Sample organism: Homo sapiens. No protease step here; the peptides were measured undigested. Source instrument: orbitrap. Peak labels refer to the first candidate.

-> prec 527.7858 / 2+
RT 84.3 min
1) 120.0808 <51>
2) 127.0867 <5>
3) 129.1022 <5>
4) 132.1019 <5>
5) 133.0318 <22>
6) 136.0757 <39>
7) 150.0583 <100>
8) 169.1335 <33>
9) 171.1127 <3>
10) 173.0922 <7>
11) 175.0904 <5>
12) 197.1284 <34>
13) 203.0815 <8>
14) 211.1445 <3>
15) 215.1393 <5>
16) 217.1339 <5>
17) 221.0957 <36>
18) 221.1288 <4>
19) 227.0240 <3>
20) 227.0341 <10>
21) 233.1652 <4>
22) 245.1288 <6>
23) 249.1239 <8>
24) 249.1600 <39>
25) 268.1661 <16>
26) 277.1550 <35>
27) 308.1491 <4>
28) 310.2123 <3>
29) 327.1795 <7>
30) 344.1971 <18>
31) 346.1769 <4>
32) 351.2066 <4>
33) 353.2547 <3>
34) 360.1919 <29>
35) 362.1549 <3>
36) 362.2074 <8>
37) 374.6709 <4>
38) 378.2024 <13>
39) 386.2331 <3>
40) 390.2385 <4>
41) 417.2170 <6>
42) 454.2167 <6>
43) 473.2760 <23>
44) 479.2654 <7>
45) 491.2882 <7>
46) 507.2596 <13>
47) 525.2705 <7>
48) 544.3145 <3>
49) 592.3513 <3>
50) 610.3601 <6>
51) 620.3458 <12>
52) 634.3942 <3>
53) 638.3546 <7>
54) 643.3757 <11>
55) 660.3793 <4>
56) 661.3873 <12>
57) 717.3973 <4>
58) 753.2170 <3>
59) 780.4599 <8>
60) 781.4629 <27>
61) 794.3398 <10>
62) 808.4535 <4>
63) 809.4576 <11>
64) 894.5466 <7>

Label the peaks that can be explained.
150.0583 [y1 +M] | 221.0957 [y2 +A] | 417.2170 [y4 +PV] | 277.1550 [b2 +IY] | 390.2385 [b3 +L] | 491.2882 [b4 +T] | 638.3546 [b5 +F] | 473.2760 [b4-H2O] | 620.3458 [b5-H2O] | 717.3973 [b6-H2O] | 249.1600 [a2] | 610.3601 [a5] | 169.1335 [internal PV-CO] | 171.1127 [internal VA] | 197.1284 [internal PV] | 215.1393 [internal LT] | 217.1339 [internal FP-CO] | 221.1288 [internal TF-CO] | 245.1288 [internal FP] | 249.1239 [internal TF] | 268.1661 [internal PVA] | 344.1971 [internal FPV] | 346.1769 [internal TFP] | 360.1919 [internal YLT-H2O] | 362.2074 [internal LTF] | 378.2024 [internal YLT] | 525.2705 [internal YLTF] | 120.0808 [imm(F)] | 136.0757 [imm(Y)]

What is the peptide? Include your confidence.
IYLTFPVAM (prob. 99%)

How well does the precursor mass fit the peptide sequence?
The calculated m/z is 527.7857, so the error is +0.1 ppm.

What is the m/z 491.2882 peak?
m/z 491.2882 corresponds to b4, i.e. the first 4 residues (IYLT), charge 1+.